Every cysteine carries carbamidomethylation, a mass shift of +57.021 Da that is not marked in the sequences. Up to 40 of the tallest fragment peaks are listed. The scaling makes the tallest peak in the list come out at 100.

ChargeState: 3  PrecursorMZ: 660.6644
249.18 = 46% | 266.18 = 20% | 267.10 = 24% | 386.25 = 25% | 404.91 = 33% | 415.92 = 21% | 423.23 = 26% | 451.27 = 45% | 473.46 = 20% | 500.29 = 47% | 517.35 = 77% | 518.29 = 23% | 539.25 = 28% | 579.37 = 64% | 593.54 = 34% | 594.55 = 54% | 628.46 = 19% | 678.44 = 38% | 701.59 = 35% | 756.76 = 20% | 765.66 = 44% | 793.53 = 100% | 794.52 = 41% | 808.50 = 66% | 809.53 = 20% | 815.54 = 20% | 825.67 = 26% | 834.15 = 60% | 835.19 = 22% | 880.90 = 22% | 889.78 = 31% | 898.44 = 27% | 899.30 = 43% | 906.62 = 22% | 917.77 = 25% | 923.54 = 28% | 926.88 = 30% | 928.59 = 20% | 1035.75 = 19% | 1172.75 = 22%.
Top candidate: ALEHKVDLEDYKNQQK and a sodium ion in place of a proton (+21.982 Da), position not fixed by the fragments (prob. 0.90)
Interpreted peaks: 386.25 y3-NH3; 404.91 y6^2; 423.23 a4; 451.27 b4; 473.46 y7^2; 500.29 y4-NH3; 517.35 y4; 579.37 b5; 594.55 y9^2; 628.46 y5-NH3; 678.44 b6; 701.59 y11^2; 765.66 y12^2; 793.53 b7; 794.52 b7+i; 808.50 y6; 809.53 y6+i; 834.15 y13^2; 898.44 y14^2; 906.62 b8; 917.77 b15^2; 1172.75 b10

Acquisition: The sample was prepared from Ovis aries. Sample conditions: strain: Ile-de-France; material: granulosa cells from preovulatory follicles; fraction: gel band 3. Peptides were produced with trypsin as the protease. Measured on LTQ Orbitrap Velos. Fragments were measured at unit resolution, so match them within 0.5 m/z.